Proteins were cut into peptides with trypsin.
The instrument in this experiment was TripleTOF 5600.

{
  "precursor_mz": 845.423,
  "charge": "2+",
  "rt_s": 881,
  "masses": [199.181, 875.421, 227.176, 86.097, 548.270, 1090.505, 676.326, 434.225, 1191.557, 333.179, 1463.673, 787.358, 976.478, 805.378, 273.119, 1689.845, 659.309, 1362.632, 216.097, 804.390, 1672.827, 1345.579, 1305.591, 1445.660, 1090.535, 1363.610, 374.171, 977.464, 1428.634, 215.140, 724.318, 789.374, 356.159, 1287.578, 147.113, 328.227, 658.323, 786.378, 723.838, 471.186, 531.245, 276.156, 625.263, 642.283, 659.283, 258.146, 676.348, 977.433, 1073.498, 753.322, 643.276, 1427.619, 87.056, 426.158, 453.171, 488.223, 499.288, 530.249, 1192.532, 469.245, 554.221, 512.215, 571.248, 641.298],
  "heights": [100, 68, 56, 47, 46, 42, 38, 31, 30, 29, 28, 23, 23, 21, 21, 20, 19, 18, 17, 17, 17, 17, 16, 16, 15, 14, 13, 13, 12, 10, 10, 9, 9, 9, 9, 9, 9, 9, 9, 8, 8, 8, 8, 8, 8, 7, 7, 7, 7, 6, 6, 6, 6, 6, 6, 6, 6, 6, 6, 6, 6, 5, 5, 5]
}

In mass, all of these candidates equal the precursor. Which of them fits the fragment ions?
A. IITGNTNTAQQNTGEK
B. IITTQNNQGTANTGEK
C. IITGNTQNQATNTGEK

IITGNTNTAQQNTGEK, candidate A. Matched b and y ions by option: 17 for A, 9 for B and 13 for C.

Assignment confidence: almost certain, 99%
Marked peaks: Imm-L/I = 86.097 | Imm-N = 87.056 | y1 = 147.113 | a2 = 199.181 | int IT = 215.140 | int NT = 216.097 | b2 = 227.176 | y2-H2O = 258.146 | int TGN = 273.119 | y2 = 276.156 | b3 = 328.227 | y3 = 333.179 | y4 = 434.225 | b5 = 499.288 | y5-H2O = 530.249 | y5-NH3 = 531.245 | y5 = 548.270 | y6-H2O = 658.323 | y6-NH3 = 659.309 | y6 = 676.326 | y14-NH3++ = 723.838 | y7-H2O = 786.378 | y7-NH3 = 787.358 | y7 = 804.390 | y8 = 875.421 | y9 = 976.478 | y10-NH3 = 1073.498 | y10 = 1090.505 | y11 = 1191.557 | y12-H2O = 1287.578 | y12 = 1305.591 | y13-NH3 = 1345.579 | y13 = 1362.632 | y14-H2O = 1445.660 | y14 = 1463.673 | parent = 1689.845